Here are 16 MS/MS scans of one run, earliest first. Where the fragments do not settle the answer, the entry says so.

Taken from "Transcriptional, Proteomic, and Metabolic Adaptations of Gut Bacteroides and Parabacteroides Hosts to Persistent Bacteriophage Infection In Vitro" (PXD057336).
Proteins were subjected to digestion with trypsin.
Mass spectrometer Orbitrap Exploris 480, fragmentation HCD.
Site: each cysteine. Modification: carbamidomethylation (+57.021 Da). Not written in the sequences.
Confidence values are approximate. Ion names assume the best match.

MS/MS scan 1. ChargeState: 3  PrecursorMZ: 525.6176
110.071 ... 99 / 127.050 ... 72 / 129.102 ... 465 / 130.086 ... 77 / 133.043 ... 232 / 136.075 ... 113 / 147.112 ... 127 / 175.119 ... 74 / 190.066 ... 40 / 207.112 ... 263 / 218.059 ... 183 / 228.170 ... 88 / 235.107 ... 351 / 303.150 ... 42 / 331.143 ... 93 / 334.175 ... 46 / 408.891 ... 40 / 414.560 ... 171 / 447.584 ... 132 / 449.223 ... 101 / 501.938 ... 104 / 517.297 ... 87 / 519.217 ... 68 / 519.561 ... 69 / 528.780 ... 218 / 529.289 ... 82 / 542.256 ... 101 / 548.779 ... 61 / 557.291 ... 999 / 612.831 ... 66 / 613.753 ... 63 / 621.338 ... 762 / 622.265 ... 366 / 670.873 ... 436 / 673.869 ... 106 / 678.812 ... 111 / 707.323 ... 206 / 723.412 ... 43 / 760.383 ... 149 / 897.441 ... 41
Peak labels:
m/z 136.08: imm Y
m/z 175.12: y1
m/z 207.11: a2
m/z 228.17: int(VK)
m/z 235.11: b2
m/z 334.18: b3
m/z 414.56: y12(3+)
m/z 447.58: y13(3+)
m/z 501.94: y14(3+)
m/z 528.78: y10(2+)
m/z 548.78: y11-NH3(2+)
m/z 557.29: y11(2+)
m/z 621.34: y12(2+)
m/z 670.87: y13(2+)
First choice: AYVKGPGNGRESAIR [high]
Probable second peptide in the scan: CGICGEHGGEPSSVK (3+, m/z 525.23): y1 147.11, b2 218.06, b3 331.14, y5 517.30, y8 760.38, y9 897.44

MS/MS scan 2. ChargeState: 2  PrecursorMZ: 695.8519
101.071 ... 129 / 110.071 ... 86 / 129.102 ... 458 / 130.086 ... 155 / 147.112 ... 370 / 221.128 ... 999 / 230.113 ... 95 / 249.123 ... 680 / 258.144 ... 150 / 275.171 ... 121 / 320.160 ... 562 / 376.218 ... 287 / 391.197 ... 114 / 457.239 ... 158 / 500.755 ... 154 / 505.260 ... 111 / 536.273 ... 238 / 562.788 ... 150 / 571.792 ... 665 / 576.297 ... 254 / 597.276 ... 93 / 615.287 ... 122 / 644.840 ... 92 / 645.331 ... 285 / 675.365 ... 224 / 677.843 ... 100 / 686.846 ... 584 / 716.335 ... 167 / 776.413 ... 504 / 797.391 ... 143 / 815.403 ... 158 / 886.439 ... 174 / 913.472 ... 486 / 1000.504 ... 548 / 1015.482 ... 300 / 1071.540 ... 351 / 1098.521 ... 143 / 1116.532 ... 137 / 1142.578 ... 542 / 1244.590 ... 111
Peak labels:
m/z 101.07: imm Q
m/z 110.07: imm H
m/z 129.10: y1-H2O
m/z 130.09: y1-NH3
m/z 147.11: y1
m/z 221.13: a2
m/z 230.11: int(TQ)
m/z 249.12: b2
m/z 258.14: y2-NH3
m/z 275.17: y2
m/z 320.16: b3
m/z 376.22: y3
m/z 391.20: b4
m/z 457.24: y8(2+)
m/z 500.76: y9(2+)
m/z 505.26: y4
m/z 536.27: y10(2+)
m/z 562.79: y11-H2O(2+)
m/z 571.79: y11(2+)
m/z 576.30: y5
m/z 597.28: b6-H2O
m/z 615.29: b6
m/z 645.33: y12(2+)
m/z 675.37: y6
m/z 686.85: precursor-H2O(2+)
m/z 716.34: b7
m/z 776.41: y7
m/z 797.39: b8-H2O
m/z 815.40: b8
m/z 886.44: b9
m/z 913.47: y8
m/z 1000.50: y9
m/z 1015.48: b10
m/z 1071.54: y10
m/z 1098.52: b11-H2O
m/z 1116.53: b11
m/z 1142.58: y11
m/z 1244.59: b12
First choice: TFAASHTVAETQK [very high]

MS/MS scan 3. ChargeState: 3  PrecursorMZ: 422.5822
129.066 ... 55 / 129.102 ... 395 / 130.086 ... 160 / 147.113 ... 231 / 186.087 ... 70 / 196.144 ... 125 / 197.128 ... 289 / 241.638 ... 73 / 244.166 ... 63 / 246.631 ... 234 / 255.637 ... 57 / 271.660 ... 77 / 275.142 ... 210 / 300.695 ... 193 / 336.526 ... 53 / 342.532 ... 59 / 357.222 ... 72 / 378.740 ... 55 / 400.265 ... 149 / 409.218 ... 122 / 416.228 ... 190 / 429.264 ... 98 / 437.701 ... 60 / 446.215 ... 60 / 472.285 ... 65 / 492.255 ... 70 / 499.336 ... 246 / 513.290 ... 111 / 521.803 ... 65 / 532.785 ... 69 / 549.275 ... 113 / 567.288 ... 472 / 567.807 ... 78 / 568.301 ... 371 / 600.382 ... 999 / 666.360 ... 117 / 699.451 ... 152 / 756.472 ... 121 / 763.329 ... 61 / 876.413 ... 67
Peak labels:
m/z 129.10: y1-H2O
m/z 130.09: y1-NH3
m/z 147.11: y1
m/z 244.17: y2
m/z 246.63: y4-H2O(2+)
m/z 255.64: y4(2+)
m/z 275.14: y5-H2O(2+)
m/z 378.74: b7(2+)
m/z 492.26: y4-H2O
m/z 549.28: y5-H2O
m/z 567.29: y5
m/z 568.30: y10-NH3(2+)
m/z 699.45: b6
m/z 756.47: b7
First choice: LKDKTLGEHPK [high]

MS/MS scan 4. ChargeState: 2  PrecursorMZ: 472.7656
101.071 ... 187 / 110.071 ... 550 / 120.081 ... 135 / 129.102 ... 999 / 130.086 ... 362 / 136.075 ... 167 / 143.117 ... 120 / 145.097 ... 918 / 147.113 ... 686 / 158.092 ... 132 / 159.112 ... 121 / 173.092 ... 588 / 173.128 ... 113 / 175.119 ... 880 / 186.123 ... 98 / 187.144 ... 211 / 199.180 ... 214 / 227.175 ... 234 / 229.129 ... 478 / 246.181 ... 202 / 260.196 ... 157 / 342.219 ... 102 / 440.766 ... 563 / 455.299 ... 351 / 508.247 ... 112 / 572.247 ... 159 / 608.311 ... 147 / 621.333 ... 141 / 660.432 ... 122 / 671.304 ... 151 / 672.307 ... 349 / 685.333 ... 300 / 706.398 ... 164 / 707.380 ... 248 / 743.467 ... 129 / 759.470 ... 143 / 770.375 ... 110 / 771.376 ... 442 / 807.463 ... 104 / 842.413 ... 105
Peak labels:
m/z 110.07: imm H
m/z 129.10: y1-H2O
m/z 130.09: y1-NH3
m/z 147.11: y1
m/z 260.20: y2
m/z 440.77: precursor-CH4SO(2+)
m/z 508.25: b5-CH4SO
m/z 572.25: b5
m/z 621.33: b6-CH4SO
m/z 660.43: y6
m/z 685.33: b6
m/z 743.47: y7-CH4SO
m/z 807.46: y7
First choice: HM[Oxidation]SSLLLK [very high]

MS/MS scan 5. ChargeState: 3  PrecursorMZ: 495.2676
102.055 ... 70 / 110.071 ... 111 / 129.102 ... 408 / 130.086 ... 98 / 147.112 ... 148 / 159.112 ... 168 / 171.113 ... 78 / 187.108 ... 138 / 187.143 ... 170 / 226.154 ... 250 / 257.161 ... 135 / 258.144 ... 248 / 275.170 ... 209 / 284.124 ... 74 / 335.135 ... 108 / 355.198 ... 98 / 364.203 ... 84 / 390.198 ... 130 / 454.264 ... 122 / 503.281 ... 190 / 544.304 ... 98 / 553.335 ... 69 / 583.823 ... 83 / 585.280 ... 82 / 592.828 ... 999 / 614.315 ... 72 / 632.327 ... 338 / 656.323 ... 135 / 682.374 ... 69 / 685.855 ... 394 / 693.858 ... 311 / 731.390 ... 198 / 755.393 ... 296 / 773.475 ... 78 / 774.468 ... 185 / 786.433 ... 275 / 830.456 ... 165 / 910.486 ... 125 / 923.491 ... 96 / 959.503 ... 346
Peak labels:
m/z 102.06: imm E
m/z 110.07: imm H
m/z 129.10: y1-H2O
m/z 130.09: y1-NH3
m/z 147.11: y1
m/z 171.11: b2
m/z 257.16: a3
m/z 258.14: y2-H2O
m/z 335.14: int(GNY)
m/z 685.86: y12(2+)
m/z 786.43: y7
m/z 923.49: y8
First choice: IGNYLHPSQVVEK [high]
Probable second peptide in the scan: VSDPKEVVELDQK (3+, m/z 495.93): b2 187.11, y2 275.17, y3 390.20, y4 503.28, y5 632.33, b6 656.32, y6 731.39, b7 755.39, y7 830.46, y8 959.50

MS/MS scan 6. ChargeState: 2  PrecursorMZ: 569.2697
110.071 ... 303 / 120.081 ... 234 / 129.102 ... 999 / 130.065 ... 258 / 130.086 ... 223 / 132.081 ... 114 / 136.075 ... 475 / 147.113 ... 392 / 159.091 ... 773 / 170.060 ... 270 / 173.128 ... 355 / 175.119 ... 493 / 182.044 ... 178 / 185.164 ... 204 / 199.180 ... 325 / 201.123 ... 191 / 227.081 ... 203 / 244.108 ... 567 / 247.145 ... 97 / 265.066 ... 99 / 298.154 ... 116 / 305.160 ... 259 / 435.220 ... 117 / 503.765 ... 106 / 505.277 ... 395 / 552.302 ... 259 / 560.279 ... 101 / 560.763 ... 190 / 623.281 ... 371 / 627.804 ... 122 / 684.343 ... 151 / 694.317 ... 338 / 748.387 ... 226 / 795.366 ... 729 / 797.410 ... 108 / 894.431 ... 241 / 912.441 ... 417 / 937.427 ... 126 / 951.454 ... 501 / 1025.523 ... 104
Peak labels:
m/z 129.10: y1-H2O
m/z 130.09: y1-NH3
m/z 147.11: y1
m/z 159.09: imm W
m/z 244.11: b2
m/z 435.22: y4
m/z 560.76: precursor-NH3(2+)
m/z 623.28: y6
m/z 694.32: y7
m/z 795.37: y8
m/z 894.43: y9
m/z 951.45: y10
First choice: WGVTAGMNSSK [very high]

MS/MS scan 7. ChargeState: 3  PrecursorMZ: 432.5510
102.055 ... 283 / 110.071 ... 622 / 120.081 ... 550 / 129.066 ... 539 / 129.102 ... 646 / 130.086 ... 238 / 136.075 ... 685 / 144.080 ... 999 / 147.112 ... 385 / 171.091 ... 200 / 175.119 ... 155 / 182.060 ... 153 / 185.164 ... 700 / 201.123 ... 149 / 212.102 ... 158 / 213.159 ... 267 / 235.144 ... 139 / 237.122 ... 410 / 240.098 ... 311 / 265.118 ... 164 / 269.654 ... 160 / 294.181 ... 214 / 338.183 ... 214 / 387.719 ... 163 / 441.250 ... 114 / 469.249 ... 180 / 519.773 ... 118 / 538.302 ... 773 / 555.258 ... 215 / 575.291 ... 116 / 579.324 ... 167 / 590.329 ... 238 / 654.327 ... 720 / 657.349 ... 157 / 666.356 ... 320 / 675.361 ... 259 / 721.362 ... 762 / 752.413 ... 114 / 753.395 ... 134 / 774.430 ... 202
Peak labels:
m/z 102.06: a1
m/z 110.07: imm H
m/z 120.08: imm F
m/z 129.10: y1-H2O
m/z 130.09: y1-NH3
m/z 136.08: imm Y
m/z 147.11: y1
m/z 237.12: int(TY-CO)
m/z 240.10: b2-H2O
m/z 265.12: int(TY)
m/z 269.65: y4(2+)
m/z 294.18: y2
m/z 338.18: y5(2+)
m/z 387.72: y6(2+)
m/z 441.25: y3
m/z 469.25: y7(2+)
m/z 519.77: y8(2+)
m/z 538.30: y4
m/z 575.29: y9-NH3(2+)
m/z 675.36: y5
m/z 774.43: y6
First choice: EQTYVHPFFK [very high]

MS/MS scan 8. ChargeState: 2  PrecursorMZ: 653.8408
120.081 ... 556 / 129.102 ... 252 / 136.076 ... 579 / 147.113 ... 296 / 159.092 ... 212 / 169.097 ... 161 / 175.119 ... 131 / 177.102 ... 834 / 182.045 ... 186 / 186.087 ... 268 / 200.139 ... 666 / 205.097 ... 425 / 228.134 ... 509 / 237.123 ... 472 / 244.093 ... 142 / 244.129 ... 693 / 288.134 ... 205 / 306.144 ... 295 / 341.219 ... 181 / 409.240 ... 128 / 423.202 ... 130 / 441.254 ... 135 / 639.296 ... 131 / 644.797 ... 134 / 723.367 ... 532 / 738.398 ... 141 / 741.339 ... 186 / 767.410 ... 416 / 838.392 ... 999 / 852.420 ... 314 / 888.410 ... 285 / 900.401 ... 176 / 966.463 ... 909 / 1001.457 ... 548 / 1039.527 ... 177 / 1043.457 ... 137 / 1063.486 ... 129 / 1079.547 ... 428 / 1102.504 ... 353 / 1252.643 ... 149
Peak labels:
m/z 136.08: imm Y
m/z 175.12: y1
m/z 200.14: a2
m/z 228.13: b2
m/z 341.22: b3
m/z 852.42: y8
m/z 966.46: y9
m/z 1079.55: y10
First choice: NLINGGYTGELR [high]
Probable second peptide in the scan: GFTYDAGADYVK (2+, m/z 653.80): y1 147.11, b2 205.10, b3 306.14, y7 723.37, y8 838.39, y9 1001.46, y10 1102.50

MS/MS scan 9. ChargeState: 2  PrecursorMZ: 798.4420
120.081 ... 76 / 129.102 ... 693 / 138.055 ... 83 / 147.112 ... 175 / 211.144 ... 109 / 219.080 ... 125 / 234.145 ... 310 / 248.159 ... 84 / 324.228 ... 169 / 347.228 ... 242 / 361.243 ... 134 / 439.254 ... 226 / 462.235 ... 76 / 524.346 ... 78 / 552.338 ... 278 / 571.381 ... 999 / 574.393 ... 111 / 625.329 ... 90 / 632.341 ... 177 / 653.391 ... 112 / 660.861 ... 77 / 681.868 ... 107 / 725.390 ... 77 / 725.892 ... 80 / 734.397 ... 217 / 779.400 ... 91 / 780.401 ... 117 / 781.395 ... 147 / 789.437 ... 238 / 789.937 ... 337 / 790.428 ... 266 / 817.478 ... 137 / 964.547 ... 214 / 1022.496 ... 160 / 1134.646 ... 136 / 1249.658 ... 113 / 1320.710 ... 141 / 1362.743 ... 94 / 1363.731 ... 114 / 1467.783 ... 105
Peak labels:
m/z 120.08: imm F
m/z 129.10: y1-H2O
m/z 147.11: y1
m/z 234.15: y2
m/z 347.23: y3
m/z 462.24: b4
m/z 574.39: y5
m/z 625.33: b12(2+)
m/z 632.34: b6
m/z 660.86: y13(2+)
m/z 681.87: b13(2+)
m/z 725.39: b14(2+)
m/z 725.89: b14(2+) iso1
m/z 734.40: y14(2+)
m/z 779.40: b7
m/z 789.44: precursor-H2O(2+)
m/z 789.94: precursor-NH3(2+)
m/z 817.48: y8
m/z 964.55: y9
m/z 1022.50: b10
m/z 1134.65: y11
m/z 1249.66: b12
m/z 1320.71: y13
m/z 1362.74: b13
m/z 1467.78: y14
First choice: KFGEGIFGADKVLSK [very high]

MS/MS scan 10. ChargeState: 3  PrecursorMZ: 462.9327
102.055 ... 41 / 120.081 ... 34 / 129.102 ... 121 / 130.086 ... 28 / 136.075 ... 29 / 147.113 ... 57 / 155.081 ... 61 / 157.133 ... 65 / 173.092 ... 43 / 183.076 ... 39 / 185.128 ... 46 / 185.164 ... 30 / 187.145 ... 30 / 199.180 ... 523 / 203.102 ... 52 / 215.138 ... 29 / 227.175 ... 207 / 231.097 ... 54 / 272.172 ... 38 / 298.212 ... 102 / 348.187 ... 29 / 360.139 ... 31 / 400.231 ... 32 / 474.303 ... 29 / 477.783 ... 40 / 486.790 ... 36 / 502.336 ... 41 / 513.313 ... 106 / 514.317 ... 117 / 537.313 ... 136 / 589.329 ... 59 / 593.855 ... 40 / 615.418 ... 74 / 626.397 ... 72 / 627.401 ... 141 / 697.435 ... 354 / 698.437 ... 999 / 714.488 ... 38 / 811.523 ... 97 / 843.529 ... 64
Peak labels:
m/z 102.06: a1
m/z 129.10: y1-H2O
m/z 130.09: y1-NH3
m/z 147.11: y1
m/z 173.09: a2
m/z 183.08: b2-H2O
m/z 477.78: y8-H2O(2+)
m/z 486.79: y8(2+)
m/z 502.34: y4
m/z 537.31: y9(2+)
m/z 593.86: y10(2+)
m/z 615.42: y5
m/z 714.49: y6
m/z 843.53: y7
First choice: EALTEEVLNKIK [very high]
Probable second peptide in the scan: IIAILQPR (2+, m/z 462.30): b2 227.18, y2 272.17, b3 298.21, y3 400.23, y4 513.31, y5 626.40, y6 697.44

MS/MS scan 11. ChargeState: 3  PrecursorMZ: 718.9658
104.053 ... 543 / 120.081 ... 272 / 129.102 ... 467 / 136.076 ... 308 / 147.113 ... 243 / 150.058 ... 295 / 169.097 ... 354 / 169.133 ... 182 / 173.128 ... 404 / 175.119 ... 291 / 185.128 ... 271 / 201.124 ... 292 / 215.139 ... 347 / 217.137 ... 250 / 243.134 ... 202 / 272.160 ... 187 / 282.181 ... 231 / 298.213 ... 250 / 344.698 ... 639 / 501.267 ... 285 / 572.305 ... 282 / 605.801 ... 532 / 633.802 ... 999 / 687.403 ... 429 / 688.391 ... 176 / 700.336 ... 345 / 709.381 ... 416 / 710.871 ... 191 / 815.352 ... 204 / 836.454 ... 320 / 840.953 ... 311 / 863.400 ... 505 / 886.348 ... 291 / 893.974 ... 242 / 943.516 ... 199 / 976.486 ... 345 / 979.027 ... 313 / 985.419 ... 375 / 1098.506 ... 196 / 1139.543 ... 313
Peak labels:
m/z 104.05: imm M
m/z 150.06: y1
m/z 501.27: b4
m/z 815.35: b16(2+)
First choice: KEDKPEM[Oxidation]PMGAPGMGGMGGMM [very low]; KEDKPEMPM[Oxidation]GAPGMGGMGGMM [very low]; KEDKPEMPMGAPGM[Oxidation]GGMGGMM [very low]
These differ only in where the modification sits.

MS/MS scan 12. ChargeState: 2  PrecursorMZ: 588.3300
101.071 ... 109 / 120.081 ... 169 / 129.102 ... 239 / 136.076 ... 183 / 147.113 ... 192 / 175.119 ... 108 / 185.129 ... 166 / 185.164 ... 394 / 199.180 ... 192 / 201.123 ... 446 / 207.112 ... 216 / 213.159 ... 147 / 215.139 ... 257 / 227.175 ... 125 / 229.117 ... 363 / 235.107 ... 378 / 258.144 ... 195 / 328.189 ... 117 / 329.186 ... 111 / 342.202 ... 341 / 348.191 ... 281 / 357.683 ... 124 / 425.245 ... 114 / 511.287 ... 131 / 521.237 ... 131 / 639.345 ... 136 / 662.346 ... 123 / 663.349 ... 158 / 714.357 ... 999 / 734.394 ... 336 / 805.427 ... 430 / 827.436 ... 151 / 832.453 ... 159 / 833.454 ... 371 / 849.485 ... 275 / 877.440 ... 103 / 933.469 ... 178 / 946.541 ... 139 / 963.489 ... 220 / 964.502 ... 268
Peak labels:
m/z 120.08: imm F
m/z 175.12: y1
m/z 258.14: b3
m/z 734.39: y8
m/z 805.43: y9
First choice: SGLLAGAAAFAAR [high]

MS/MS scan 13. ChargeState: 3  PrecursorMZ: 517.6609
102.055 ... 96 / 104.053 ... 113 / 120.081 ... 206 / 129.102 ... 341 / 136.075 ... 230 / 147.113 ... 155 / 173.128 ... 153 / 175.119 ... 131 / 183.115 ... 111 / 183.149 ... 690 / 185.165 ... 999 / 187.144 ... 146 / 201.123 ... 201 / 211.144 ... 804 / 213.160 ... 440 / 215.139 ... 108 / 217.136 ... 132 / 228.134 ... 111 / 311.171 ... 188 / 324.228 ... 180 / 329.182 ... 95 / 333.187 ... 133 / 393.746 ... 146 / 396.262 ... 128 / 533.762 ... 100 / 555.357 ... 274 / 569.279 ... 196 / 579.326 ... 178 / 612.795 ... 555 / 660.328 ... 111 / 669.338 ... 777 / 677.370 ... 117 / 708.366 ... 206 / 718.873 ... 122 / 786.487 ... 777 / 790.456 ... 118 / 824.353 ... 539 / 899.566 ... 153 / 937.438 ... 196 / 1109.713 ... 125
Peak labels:
m/z 120.08: imm F
m/z 129.10: y1-H2O
m/z 147.11: y1
m/z 228.13: b3
m/z 311.17: b4-H2O
m/z 324.23: int(IPI)
m/z 329.18: b4
m/z 393.75: y7(2+)
m/z 396.26: int(PGIK)
m/z 555.36: y10(2+)
m/z 786.49: y7
m/z 899.57: y8
m/z 1109.71: y10
First choice: AGVTIPIIPGIKPFK [high]

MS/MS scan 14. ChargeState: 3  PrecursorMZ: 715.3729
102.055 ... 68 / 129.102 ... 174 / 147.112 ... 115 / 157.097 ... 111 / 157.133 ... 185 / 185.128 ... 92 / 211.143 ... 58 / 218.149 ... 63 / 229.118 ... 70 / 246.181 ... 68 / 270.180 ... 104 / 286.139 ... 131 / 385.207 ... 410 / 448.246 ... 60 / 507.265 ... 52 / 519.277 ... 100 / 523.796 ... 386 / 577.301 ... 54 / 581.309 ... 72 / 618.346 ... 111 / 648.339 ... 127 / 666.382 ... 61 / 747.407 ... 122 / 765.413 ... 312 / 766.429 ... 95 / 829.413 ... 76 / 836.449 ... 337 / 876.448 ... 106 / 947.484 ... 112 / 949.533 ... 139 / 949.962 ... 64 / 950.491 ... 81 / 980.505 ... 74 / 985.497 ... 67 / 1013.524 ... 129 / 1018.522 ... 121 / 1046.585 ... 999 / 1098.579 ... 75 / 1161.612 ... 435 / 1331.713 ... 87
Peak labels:
m/z 102.06: imm E
m/z 129.10: y1-H2O
m/z 147.11: y1
m/z 157.13: a2
m/z 185.13: b2
m/z 218.15: y2
m/z 507.27: b9(2+)
m/z 577.30: y5
m/z 648.34: y6
m/z 747.41: y7
m/z 876.45: y8
m/z 947.48: y9
m/z 980.51: y18(2+)
m/z 1013.52: b9
m/z 1018.52: y10
First choice: AISEQVKQEIAAEVAEMVAK [high]
Probable second peptide in the scan: VGIDPLAFVAETAK (2+, m/z 715.90): b2 157.10, b3 270.18, b4 385.21, y5 519.28, y6 618.35, b7 666.38, y7 765.41, y8 836.45, y9 949.53, y10 1046.59, y11 1161.61, y13 1331.71

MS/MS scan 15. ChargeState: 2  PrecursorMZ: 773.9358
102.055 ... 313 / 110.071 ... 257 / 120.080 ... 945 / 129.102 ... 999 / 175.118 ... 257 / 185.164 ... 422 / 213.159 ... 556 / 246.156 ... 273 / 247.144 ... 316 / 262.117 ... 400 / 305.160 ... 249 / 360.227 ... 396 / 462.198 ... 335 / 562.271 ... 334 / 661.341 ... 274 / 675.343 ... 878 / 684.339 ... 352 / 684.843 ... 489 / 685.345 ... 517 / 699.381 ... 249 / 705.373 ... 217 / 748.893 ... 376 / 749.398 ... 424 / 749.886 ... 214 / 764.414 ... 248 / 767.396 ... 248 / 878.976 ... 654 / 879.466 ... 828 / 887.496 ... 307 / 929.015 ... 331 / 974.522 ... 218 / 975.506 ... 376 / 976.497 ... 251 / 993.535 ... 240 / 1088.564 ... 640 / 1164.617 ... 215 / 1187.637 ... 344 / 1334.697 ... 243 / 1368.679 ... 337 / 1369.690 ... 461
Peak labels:
m/z 120.08: imm F
m/z 175.12: y1
m/z 185.16: a2
m/z 213.16: b2
m/z 246.16: y2
m/z 360.23: b3
m/z 675.34: y7
m/z 887.50: y9
m/z 974.52: y10
m/z 1088.56: y11
m/z 1187.64: y12
m/z 1334.70: y13
First choice: LVFVNSIVGGSIDAR [very high]
Probable second peptide in the scan: FGGAEVFIKPASHGTGVVAGGAMR (3+, m/z 772.74): b3 262.12, b5 462.20, y6 562.27, y7 661.34, y11 975.51

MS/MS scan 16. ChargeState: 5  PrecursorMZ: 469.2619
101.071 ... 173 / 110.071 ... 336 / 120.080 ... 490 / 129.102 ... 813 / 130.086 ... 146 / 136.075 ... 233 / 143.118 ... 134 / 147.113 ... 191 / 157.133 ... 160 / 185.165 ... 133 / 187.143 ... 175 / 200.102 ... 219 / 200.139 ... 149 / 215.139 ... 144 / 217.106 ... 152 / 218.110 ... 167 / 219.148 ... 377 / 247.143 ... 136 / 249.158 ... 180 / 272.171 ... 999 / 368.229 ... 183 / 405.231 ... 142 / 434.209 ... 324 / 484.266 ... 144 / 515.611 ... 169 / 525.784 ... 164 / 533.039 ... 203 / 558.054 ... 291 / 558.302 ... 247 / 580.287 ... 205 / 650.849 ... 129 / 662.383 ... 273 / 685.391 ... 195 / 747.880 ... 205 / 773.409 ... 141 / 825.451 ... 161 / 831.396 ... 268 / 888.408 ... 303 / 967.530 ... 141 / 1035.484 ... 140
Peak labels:
m/z 110.07: imm H
m/z 120.08: imm F
m/z 129.10: y1-H2O
m/z 130.09: y1-NH3
m/z 147.11: y1
m/z 187.14: a2
m/z 200.14: y2-H2O
m/z 215.14: b2
m/z 368.23: y7(2+)
m/z 515.61: y14(3+)
m/z 525.78: y10(2+)
m/z 650.85: y12(2+)
m/z 685.39: b6
First choice: LTDKINIPFHIAEDPLHAVAK [high]